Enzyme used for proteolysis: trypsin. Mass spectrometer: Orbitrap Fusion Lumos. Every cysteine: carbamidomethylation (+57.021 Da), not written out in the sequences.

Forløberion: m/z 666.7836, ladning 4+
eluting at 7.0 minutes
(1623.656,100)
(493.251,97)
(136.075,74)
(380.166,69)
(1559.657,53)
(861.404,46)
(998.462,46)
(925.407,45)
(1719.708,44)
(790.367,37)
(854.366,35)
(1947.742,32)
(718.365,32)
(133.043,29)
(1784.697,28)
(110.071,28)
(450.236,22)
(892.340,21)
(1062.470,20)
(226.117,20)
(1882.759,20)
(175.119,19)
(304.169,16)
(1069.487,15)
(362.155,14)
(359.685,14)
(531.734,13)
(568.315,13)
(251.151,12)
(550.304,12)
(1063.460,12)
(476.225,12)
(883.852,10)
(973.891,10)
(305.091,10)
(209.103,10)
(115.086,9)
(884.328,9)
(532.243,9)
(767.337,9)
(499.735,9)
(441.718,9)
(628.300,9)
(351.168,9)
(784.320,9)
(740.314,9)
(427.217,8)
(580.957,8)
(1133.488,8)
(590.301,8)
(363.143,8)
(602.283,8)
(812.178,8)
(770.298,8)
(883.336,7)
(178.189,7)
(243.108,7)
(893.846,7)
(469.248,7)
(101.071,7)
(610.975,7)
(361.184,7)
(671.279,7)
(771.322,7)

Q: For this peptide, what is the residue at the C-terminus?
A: R = arginine.

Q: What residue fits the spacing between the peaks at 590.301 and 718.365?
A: The spacing comes out at 128.064. That corresponds to glutamine (Q), residue mass 128.059.

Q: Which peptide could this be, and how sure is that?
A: NQHIPQYCGSCWAHASTSAM(ox)ADR (99%)

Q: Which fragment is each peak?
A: 101.071 imm(Q) | 110.071 imm(H) | 133.043 imm(C(cam)) | 136.075 imm(Y) | 175.119 y1 | 209.103 internal AH | 226.117 internal PQ | 243.108 b2 | 251.151 internal HI | 305.091 internal CGS | 351.168 b6-NH3 2+ | 359.685 b6 2+ | 361.184 y3 | 362.155 b3-H2O | 363.143 b3-NH3 | 380.166 b3 | 476.225 b4-NH3 | 493.251 b4 | 499.735 y10-CH4SO 2+ | 531.734 y10 2+ | 590.301 b5 | 718.365 b6 | 740.314 y13 2+ | 767.337 y7 | 790.367 y8-CH4SO | 854.366 y8 | 861.404 y9-CH4SO | 883.336 y16-H2O 2+ | 883.852 y16-NH3 2+ | 892.340 y16 2+ | 925.407 y9 | 973.891 y17 2+ | 998.462 y10-CH4SO | 1062.470 y10 | 1133.488 y11 | 1559.657 y15-CH4SO | 1623.656 y15 | 1882.759 y17-CH4SO

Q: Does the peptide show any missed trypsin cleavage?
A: Zero.

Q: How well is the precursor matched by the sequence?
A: m/z (calc) = 666.7839; error = -0.4 ppm.

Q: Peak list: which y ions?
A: y1, y3, y7, y8, y9, y10, y11, y13, y15, y16 and y17.